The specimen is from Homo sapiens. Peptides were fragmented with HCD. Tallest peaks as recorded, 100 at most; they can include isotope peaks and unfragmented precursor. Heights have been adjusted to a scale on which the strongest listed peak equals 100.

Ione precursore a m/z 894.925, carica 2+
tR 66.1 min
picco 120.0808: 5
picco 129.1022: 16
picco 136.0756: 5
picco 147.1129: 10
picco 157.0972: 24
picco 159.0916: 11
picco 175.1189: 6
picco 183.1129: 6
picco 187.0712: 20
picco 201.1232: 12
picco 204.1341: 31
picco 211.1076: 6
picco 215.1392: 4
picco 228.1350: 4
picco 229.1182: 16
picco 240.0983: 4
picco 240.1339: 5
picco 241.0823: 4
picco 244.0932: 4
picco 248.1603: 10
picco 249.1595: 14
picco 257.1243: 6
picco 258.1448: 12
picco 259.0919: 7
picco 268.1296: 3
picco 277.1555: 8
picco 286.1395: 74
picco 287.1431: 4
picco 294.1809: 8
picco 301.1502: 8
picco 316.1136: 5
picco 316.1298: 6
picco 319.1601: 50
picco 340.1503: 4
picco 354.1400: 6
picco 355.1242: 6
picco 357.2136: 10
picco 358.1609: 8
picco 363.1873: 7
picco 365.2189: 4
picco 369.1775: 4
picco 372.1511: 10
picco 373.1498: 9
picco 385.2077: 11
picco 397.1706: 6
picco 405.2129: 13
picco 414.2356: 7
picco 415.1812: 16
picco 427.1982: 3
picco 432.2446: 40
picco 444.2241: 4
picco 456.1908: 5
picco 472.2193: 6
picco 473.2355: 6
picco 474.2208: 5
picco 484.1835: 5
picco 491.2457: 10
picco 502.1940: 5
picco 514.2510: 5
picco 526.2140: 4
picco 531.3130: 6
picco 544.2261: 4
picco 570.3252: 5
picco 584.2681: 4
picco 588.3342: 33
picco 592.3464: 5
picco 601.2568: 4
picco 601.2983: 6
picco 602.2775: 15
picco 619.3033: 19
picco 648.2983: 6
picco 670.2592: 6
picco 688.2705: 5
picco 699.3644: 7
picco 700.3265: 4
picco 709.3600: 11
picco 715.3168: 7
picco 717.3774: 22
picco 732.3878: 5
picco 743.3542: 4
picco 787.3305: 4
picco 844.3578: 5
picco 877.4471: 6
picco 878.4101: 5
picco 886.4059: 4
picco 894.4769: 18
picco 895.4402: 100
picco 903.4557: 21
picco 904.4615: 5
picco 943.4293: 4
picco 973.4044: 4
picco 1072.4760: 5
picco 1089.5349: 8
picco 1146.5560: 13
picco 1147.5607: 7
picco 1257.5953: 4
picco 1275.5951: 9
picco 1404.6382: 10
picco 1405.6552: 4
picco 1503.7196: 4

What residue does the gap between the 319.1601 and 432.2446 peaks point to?
Observed 113.0845, residue mass 113.0841, matched to leucine or isoleucine (L/I).

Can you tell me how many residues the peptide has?
16 residues long.

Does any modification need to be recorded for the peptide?
Yes. Reportable: deamidation on N14.

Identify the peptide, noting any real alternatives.
VGEVEEGWWEGVLN(+0.98)GK, probability 99%

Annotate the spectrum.
y1 = 147.1129, y2 = 204.1341, y3 = 319.1601, y4 = 432.2446, y5 = 531.3130, y6 = 588.3342, y7 = 717.3774, y8 = 903.4557, y9 = 1089.5349, y10 = 1146.5560, y11 = 1275.5951, y12 = 1404.6382, y13 = 1503.7196, b2 = 157.0972, b3 = 286.1395, b4 = 385.2077, b5 = 514.2510, b9 = 1072.4760, y3-H2O = 301.1502, y4-H2O = 414.2356, y7-H2O = 699.3644, y11-H2O = 1257.5953, y13-H2O²⁺ = 743.3542, b3-H2O = 268.1296, a2 = 129.1022, a3 = 258.1448, a4 = 357.2136, int GE = 187.0712, int EV-CO = 201.1232, int EV-H2O = 211.1076, int EV = 229.1182, int EE-H2O = 241.0823, int EE = 259.0919, int EEG = 316.1136, int WE = 316.1298, int EVE-H2O = 340.1503, int EVE = 358.1609, int EGW = 373.1498, int GEVE = 415.1812, int WEGV = 472.2193, int EEGW = 502.1940, W immonium = 159.0916, b3 isotope = 287.1431, y8 isotope = 904.4615, y10 isotope = 1147.5607

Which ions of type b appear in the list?
b2, b3, b4, b5 and b9.